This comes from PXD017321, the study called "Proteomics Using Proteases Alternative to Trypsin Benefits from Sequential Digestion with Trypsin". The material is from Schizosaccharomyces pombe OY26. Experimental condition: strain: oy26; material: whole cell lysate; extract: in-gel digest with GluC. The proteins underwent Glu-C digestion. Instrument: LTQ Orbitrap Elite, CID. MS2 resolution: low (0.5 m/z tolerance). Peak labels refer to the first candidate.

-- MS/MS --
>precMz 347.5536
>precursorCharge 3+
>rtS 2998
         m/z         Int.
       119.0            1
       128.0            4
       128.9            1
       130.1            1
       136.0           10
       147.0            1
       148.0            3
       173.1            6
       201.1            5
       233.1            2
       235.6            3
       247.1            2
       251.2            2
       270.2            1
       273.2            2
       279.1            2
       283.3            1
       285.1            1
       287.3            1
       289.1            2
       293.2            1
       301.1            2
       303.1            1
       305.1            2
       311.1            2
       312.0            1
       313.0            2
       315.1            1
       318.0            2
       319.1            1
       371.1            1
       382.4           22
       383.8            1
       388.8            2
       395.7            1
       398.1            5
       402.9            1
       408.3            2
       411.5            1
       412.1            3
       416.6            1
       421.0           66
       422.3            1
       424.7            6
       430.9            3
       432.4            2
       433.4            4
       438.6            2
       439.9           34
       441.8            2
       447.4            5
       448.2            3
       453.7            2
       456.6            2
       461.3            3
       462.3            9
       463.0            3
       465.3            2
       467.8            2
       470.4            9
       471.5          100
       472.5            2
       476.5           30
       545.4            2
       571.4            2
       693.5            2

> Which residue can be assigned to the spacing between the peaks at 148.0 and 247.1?
The separation is 99.1, consistent with valine (V) at residue mass 99.1.

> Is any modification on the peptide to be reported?
No reportable modification.

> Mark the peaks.
148.0 y1 +E; 247.1 y2 +V; 421.0 y7^2+; 471.5 y8^2+ +T; 201.1 b2 +VT; 470.4 b4 +LR; 235.6 b4^2+; 447.4 b8^2+; 462.3 y8-H2O^2+; 173.1 a2

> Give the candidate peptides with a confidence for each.
VTLRPKVVE (confidence 99%)

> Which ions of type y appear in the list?
y1, y2, y7 and y8.